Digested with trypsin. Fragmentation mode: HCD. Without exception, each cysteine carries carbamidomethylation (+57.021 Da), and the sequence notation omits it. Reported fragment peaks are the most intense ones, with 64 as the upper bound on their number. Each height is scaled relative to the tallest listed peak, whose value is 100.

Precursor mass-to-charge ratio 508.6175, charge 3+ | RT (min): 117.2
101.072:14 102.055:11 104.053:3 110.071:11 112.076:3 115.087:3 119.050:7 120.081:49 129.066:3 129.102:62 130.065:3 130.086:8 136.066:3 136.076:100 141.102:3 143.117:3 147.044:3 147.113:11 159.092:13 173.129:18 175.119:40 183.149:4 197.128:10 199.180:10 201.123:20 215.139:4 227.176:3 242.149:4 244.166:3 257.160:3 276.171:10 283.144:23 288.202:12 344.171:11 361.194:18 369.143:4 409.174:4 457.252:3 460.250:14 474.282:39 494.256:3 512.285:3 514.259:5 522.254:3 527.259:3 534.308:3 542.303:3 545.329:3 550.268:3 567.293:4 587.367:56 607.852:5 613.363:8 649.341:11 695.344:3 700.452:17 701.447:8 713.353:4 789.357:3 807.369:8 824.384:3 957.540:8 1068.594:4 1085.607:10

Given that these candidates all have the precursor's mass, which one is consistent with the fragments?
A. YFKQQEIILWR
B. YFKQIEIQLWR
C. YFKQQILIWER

Answer: A
Matches (b and y ions) = 10 for A, 6 for B and 5 for C.

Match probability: 99%
What each peak is:
imm(Q)	101.072
imm(E)	102.055
imm(F)	120.081
imm(Y)	136.076
imm(W)	159.092
y1	175.119
II-CO internal	199.180
II internal	227.176
KQ internal	257.160
FK internal	276.171
a2	283.144
y2-NH3	344.171
y2	361.194
y3-NH3	457.252
y3	474.282
KQQE internal	514.259
y8-H2O^2+	534.308
b4-NH3	550.268
b4	567.293
y4	587.367
b5	695.344
y5	700.452
b6-NH3	807.369
b6	824.384
y7	957.540
y8-NH3	1068.594
y8	1085.607